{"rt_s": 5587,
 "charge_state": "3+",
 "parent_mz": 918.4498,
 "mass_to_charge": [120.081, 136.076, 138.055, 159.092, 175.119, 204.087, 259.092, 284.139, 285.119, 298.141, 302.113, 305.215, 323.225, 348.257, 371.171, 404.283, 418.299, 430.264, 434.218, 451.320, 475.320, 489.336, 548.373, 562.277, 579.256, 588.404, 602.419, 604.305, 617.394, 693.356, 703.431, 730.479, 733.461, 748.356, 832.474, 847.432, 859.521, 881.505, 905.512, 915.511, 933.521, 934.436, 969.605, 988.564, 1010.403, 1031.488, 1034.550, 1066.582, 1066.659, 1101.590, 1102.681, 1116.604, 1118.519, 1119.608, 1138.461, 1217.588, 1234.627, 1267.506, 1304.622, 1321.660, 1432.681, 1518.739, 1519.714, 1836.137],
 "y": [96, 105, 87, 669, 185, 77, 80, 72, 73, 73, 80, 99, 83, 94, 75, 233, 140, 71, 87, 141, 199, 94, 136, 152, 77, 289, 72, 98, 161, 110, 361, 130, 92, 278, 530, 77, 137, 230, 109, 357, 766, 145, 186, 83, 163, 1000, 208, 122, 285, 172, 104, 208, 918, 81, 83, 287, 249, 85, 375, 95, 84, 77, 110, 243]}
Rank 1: [+304.2071]-VAIDETWDSQSVSPWWQQMR
ID confidence: near certain, 99%
Modifications: a TMTpro tag on the N-terminus; Molecular formula: C117[13C]7H182N30[15N]2O37S; Theoretical neutral mass: 2752.3240 Da; Share of listed intensity explained: 65%; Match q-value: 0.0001; Measured neutral mass: 2752.328 Da; Residues whose order the peaks leave open: Q18-M19
Ions assigned: y(1) 175.119, y(3) 434.218, y(4) 562.277, y(5) 748.356, y(6) 934.436, y(7) 1031.488, y(8) 1118.519, y(9) 1217.588, y(10) 1304.622, y(11) 1432.681, y(12) 1519.714, b(1) 404.283, b(2) 475.320, b(3) 588.404, b(4) 703.431, b(5) 832.474, b(6) 933.521, b(7) 1119.608, b(8) 1234.627, b(9) 1321.660, b(6)-H2O 915.511, b(7)-H2O 1101.590, b(11)-H2O 1518.739, internal PW 284.139, internal WD 302.113, internal SPW 371.171, imm(W) 159.092, whole tag 305.215
Looks chimeric with: [+304.2071]-IAQLEEELEEEQGNMEAMSDR [z=3] - b(2) 489.336, y(5) 579.256, b(3) 617.394, b(4) 730.479, b(5) 859.521, b(6) 988.564, y(9) 1010.403, y(10) 1138.461, y(11) 1267.506

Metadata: The sample was sourced from Rattus norvegicus. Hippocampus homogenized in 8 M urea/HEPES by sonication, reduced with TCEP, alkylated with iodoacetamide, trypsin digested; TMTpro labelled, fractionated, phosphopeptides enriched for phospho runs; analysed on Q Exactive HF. Experimental condition: material: hippocampus; time: aged (70 weeks old at start); tmt mix: ethanol gavage and water gavage rats; fraction: 3. Proteins were subjected to digestion with trypsin. MS instrument: Q Exactive HF.